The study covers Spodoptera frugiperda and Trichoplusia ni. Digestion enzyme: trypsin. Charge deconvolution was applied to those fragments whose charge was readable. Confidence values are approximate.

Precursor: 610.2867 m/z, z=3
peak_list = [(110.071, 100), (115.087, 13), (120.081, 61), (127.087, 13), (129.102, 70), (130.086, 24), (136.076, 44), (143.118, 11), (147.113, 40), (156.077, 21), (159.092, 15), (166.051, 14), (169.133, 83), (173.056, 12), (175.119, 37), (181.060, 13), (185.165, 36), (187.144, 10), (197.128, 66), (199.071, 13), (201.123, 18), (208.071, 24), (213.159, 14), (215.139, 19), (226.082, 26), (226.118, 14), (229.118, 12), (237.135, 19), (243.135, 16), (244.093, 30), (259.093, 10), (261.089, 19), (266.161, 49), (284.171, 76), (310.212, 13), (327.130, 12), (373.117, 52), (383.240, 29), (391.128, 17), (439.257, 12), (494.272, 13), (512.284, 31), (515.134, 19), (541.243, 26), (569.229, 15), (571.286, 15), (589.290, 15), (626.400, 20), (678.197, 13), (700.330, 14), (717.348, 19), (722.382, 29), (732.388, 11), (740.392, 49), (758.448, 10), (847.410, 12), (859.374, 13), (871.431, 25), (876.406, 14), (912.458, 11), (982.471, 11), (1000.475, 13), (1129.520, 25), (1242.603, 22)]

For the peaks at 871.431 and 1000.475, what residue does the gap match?
It works out to 129.044, which fits glutamate (E) (residue mass 129.043).

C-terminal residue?
K, that is, lysine.

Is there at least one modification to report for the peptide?
Yes. To report: oxidation on M3.

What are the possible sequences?
ENM(+15.99)PVIEEMEVEVHK
Conf.: 0.99
Runners-up: n/a

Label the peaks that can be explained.
immonium H (110.07), y1-H2O (129.10), y1-NH3 (130.09), y1 (147.11), b2-H2O (226.08), b2 (244.09), y2-H2O (266.16), y2 (284.17), int(PVI) (310.21), b3-CH4SO (327.13), b3-H2O (373.12), y3 (383.24), b3 (391.13), int(PVIE) (439.26), y4-H2O (494.27), y4 (512.28), b6 (700.33), y6-H2O (722.38), y6 (740.39), y7 (871.43), y8-H2O (982.47), y8 (1000.48), y9 (1129.52), y10 (1242.60)

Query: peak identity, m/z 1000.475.
Peak m/z 1000.475 -> y8: the last 8 residues (EMEVEVHK), charge 1+.

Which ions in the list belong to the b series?
b2, b3 and b6.

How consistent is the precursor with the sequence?
The calculated m/z is 610.2867, so the error is 0.0 ppm.